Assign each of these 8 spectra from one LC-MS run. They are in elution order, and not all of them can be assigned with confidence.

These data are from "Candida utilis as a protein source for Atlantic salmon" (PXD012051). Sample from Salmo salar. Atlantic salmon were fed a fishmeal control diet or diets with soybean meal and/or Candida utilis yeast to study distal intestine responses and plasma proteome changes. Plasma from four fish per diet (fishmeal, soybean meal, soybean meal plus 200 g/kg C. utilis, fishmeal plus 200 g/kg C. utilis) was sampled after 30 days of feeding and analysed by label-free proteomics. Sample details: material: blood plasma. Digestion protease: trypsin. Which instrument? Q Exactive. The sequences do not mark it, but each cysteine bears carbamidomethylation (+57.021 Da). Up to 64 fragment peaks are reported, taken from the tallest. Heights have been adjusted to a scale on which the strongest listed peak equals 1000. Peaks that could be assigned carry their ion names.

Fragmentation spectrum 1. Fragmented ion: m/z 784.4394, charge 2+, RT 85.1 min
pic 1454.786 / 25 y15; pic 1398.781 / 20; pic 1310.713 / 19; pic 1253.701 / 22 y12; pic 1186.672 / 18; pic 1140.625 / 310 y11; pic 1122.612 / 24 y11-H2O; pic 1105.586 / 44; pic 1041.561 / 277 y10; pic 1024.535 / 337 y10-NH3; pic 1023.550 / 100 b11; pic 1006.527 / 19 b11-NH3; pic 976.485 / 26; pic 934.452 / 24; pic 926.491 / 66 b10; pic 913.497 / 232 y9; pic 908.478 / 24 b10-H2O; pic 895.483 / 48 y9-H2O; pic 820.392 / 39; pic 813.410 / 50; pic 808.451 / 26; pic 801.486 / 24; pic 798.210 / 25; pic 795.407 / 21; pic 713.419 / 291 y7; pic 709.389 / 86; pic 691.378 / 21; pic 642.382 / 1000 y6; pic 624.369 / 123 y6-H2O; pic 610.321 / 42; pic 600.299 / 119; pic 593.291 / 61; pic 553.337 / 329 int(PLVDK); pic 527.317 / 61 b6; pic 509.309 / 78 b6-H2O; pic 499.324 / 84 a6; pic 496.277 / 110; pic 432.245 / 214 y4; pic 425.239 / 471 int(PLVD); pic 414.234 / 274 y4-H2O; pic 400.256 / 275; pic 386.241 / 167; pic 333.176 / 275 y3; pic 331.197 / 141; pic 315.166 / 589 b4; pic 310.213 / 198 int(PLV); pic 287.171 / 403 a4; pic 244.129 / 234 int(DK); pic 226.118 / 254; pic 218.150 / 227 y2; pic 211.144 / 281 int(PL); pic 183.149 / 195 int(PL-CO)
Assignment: IGSGLVQEAAPLVDKA (prob. 0.99)
Observed mass: 1566.864 Da

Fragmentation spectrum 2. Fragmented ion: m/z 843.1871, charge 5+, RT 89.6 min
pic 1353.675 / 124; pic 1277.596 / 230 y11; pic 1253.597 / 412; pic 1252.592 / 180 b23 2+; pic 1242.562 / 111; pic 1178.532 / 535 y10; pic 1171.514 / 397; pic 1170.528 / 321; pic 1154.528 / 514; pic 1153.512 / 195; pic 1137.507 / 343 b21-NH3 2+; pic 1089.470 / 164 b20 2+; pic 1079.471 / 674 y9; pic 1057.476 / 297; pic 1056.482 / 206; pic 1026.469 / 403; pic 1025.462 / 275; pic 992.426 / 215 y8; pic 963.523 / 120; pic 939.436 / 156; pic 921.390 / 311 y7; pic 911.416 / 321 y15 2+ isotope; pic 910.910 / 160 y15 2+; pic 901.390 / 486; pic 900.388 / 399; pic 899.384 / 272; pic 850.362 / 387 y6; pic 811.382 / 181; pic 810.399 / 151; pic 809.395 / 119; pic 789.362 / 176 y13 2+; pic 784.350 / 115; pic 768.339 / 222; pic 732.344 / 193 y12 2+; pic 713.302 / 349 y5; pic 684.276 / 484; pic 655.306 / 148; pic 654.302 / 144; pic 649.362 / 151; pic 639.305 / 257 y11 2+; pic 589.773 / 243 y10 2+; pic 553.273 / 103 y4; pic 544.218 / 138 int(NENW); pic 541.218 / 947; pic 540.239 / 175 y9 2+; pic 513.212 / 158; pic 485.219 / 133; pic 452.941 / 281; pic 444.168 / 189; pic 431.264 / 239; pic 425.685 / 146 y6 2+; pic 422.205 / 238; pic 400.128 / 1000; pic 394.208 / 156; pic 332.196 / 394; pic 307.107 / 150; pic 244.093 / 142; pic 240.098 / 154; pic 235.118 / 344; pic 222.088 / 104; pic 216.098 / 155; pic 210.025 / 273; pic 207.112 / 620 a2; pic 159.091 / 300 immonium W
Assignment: AYSQPHQVSLNSGYHFCGGSLVNENWVVSAAHCYQSR with an M+2 precursor (prob. 0.85)
Observed mass: 4210.899 Da (M+2 peak)

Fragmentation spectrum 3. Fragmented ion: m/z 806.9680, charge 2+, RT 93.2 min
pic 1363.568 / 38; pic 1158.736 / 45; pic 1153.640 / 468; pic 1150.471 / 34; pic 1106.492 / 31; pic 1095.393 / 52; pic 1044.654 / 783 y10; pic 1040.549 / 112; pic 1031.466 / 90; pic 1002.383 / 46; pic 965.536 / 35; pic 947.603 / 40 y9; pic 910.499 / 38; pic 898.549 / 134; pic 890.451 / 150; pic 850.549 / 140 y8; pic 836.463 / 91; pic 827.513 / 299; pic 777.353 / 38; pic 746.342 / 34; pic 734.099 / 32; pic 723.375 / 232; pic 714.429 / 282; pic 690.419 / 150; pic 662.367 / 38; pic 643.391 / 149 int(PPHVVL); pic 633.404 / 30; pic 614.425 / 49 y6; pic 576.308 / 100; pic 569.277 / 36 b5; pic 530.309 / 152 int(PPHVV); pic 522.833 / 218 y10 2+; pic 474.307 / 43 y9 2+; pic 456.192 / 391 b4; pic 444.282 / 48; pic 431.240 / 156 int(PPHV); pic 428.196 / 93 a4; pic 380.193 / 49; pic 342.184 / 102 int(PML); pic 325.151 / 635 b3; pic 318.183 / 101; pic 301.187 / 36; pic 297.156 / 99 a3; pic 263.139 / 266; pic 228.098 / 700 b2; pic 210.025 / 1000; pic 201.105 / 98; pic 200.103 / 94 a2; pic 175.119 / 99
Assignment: (+26.02)-SNPMLPPHVVLAIAK (prob. 0.90)
Observed mass: 1611.921 Da

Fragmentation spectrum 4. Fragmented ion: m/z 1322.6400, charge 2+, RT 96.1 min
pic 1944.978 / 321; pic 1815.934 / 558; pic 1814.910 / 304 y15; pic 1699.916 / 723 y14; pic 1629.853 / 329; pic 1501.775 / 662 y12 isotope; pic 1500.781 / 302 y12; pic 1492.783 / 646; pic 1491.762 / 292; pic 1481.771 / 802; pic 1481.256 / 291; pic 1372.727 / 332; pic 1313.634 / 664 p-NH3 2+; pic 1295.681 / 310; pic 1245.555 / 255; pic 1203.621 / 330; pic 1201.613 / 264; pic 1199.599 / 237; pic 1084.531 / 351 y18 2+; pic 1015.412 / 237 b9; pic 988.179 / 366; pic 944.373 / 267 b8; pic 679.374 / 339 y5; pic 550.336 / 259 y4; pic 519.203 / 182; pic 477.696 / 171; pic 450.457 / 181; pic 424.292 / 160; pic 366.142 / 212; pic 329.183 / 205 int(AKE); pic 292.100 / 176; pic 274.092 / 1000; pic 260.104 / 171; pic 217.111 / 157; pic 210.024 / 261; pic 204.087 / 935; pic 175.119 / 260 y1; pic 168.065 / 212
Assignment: MDKTSHEDAKESFMLTIEVLYR with an M+1 precursor (prob. 0.90)
Observed mass: 2643.265 Da (M+1 peak)

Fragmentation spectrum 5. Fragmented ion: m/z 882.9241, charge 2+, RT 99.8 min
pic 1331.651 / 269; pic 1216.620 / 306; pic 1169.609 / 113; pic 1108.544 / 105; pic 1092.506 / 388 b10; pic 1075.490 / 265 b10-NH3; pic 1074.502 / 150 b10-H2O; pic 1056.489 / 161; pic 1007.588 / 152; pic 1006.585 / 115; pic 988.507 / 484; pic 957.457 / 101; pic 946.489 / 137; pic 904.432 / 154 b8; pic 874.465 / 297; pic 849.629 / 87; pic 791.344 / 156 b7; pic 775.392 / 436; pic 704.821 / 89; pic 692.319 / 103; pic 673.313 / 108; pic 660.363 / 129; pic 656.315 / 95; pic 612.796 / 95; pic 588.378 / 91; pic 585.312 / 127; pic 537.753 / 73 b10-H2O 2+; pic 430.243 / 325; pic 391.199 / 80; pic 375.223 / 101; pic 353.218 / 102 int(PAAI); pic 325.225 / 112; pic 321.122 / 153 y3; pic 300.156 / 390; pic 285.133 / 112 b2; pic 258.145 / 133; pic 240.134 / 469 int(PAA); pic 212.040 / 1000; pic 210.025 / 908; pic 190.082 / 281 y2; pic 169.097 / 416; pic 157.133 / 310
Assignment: HFSTFGNLSTPAAIMGN (prob. 0.90)
Observed mass: 1763.834 Da

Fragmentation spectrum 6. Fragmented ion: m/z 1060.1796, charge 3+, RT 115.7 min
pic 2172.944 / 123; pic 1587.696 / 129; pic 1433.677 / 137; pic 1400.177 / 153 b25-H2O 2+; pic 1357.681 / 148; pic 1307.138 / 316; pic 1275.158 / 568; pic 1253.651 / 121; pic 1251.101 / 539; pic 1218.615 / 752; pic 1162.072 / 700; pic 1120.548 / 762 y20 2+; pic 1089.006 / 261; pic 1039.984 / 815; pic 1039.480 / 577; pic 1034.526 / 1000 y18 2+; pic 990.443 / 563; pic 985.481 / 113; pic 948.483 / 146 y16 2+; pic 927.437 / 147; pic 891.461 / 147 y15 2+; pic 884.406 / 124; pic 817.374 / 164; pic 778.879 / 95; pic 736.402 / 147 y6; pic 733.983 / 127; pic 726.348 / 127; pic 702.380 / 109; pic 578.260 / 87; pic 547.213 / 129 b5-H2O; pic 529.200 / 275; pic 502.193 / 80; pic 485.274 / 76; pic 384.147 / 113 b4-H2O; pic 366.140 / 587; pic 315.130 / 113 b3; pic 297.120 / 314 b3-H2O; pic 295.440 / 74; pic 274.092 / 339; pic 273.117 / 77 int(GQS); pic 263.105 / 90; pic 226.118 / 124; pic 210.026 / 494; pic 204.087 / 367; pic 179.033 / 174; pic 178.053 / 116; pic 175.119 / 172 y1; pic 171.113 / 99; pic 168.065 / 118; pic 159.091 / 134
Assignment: EGQSYLLM(+15.99)GDTANLIQSGDRFEYVLGER with an M+1 precursor (prob. 0.90)
Observed mass: 3177.517 Da (M+1 peak)

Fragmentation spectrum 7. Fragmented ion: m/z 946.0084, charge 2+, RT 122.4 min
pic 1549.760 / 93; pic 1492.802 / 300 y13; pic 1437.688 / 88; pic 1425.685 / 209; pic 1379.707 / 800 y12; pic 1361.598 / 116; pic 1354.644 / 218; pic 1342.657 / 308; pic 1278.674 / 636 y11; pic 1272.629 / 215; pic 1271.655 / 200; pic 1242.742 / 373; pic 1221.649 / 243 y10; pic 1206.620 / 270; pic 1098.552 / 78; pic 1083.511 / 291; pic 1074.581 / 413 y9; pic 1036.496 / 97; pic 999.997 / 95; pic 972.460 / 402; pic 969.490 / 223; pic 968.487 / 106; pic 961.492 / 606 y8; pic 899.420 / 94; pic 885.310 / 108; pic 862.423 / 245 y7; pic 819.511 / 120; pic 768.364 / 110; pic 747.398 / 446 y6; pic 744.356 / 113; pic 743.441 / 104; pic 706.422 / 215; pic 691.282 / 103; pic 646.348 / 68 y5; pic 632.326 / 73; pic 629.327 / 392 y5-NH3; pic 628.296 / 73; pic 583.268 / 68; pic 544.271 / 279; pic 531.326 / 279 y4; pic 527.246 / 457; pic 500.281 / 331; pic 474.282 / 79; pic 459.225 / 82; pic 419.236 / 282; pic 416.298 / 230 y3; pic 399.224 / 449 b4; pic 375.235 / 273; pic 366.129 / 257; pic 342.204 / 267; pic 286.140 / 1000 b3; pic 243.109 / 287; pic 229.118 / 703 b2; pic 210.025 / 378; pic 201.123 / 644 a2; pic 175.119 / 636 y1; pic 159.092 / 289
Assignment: DIGLLTGFIVDTDDLKR (prob. 0.99)
Observed mass: 1890.002 Da

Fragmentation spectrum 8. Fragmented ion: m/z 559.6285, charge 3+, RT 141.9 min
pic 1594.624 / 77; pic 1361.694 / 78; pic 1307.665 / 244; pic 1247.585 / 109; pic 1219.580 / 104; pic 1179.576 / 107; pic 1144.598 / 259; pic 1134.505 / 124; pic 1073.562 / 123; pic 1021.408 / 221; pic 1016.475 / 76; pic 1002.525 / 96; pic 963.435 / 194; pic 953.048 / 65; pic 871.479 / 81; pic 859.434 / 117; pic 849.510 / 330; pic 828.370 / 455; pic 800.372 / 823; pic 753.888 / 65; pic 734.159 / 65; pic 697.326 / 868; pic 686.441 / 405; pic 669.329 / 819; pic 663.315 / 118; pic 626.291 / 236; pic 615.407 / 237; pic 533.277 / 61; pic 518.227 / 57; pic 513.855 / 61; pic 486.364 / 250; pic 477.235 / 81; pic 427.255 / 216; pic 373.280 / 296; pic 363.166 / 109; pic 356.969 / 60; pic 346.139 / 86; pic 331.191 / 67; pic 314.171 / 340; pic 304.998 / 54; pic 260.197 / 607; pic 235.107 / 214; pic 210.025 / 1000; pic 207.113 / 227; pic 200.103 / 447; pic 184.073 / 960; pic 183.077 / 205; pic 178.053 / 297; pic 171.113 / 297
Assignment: no confident match
Observed mass: 1675.864 Da